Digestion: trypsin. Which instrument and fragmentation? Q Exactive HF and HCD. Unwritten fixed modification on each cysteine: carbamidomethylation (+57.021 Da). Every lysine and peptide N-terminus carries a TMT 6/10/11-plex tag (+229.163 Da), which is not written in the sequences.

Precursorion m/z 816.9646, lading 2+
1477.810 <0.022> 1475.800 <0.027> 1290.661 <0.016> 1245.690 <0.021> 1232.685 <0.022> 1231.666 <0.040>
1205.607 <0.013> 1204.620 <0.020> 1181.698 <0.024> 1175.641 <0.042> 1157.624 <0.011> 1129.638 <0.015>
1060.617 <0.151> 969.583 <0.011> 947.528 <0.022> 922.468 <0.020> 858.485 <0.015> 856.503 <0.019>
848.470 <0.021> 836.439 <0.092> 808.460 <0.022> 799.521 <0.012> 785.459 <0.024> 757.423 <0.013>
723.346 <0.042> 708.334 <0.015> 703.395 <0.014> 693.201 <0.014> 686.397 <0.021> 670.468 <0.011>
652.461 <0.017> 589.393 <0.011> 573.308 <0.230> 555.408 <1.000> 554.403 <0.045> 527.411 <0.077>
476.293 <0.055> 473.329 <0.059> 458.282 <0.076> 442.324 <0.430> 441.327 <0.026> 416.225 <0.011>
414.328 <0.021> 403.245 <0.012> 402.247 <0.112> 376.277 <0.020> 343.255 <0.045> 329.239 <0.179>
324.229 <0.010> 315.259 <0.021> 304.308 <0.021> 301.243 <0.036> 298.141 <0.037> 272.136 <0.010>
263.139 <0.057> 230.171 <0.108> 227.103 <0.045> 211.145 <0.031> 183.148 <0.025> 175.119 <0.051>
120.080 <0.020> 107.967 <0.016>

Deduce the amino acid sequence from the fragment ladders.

The precursor has m/z 816.9646 and charge 2+, which gives a neutral mass of 1631.915 Da.

y ions, from the C-terminus, starting at water plus a proton (19.018):
y1 175.119: +156.101 = R
y3 402.247: +227.128 = a mass that would fit A + R, or L/I + N, or Q + V
y(n) 848.470: +446.223 = an open gap
y(n) 947.528: +99.058 = V
y(n) 1060.617: +113.089 = L/I
y(n) 1175.641: +115.024 = perhaps D
y(n) 1290.661: +115.020 = D
Subtract the last y ion from the whole peptide (MH+): 342.26 = L/I with the terminal +229.16

For the b series, read from the N-terminus and start from a proton (1.007):
b1 343.255: +342.248 = L/I with the terminal +229.16
b2 458.282: +115.027 = D
b3 573.308: +115.026 = perhaps D
b4 686.397: +113.089 = L/I
b5 785.459: +99.062 = V
b6 856.503: +71.044 = A
b7 969.583: +113.080 = L/I
b9 1231.666: +262.083 = a mass that would fit D + F, or M + M
The whole peptide (MH+ - H2O) lies 383.25 above the last b ion, matching an open gap

Sequence with mass gaps: LD<gap 115.026>LVAL<gap 262.083><gap 227.128>R. L is written for L/I.

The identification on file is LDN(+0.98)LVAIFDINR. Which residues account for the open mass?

- N(+0.98): calculated 115.027, observed 115.026
- FD: calculated 262.095, observed 262.083
- IN: calculated 227.127, observed 227.128
Calculated mass 1631.909 Da; observed 1631.915 Da.

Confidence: 99%
Marked peaks: immonium F at 120.08, y(1) at 175.12, intact tag at 230.17, y(2)-NH3 at 272.14, a(1) at 315.26, b(1) at 343.26, y(3) at 402.25, y(7)-NH3^2 at 416.23, b(2) at 458.28, b(3) at 573.31, b(4) at 686.40, b(5) at 785.46, y(7) at 848.47, b(6) at 856.50, y(8) at 947.53, b(7) at 969.58, y(9) at 1060.62, y(10)-H2O at 1157.62, y(10) at 1175.64, b(9) at 1231.67, y(11) at 1290.66